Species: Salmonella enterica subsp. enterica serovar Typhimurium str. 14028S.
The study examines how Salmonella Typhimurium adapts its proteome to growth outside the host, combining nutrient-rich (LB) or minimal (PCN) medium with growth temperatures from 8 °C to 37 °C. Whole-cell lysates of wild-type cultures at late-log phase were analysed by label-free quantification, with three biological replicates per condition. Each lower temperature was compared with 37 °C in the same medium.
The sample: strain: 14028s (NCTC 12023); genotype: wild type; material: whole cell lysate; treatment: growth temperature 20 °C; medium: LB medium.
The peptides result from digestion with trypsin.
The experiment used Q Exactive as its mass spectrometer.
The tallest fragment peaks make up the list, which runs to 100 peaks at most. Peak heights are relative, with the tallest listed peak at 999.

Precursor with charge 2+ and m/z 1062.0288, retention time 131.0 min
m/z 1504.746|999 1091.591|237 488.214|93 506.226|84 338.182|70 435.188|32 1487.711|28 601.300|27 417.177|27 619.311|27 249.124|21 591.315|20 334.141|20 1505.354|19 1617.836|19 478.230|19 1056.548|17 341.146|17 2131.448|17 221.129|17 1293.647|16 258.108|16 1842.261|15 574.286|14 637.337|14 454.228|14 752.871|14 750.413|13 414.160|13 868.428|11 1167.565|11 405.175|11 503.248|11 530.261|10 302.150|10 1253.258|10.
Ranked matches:
1. TFADAIPNSDPLMILADYR (confidence 0.99)
Modified residues: none | Elemental formula: C95H147N23O30S | Calculated monoisotopic mass: 2122.0405 Da | Explained intensity: 92% | Bond coverage: 9 of 18 | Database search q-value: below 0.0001 | Neutral mass: 2122.043 Da
Annotation:
1504.746	y13
1091.591	y9
488.214	b5-H2O
506.226	b5
338.182	y2
435.188	b4
1487.711	y13-NH3
601.300	b6-H2O
417.177	b4-H2O
619.311	b6
249.124	b2
591.315	a6
334.141	int FAD
1617.836	y14
478.230	a5
221.129	a2
1293.647	y11
258.108	int ADA
637.337	y5
752.871	y13(2+)
750.413	y6
414.160	int PNSD
405.175	int FADA
302.150	b3-H2O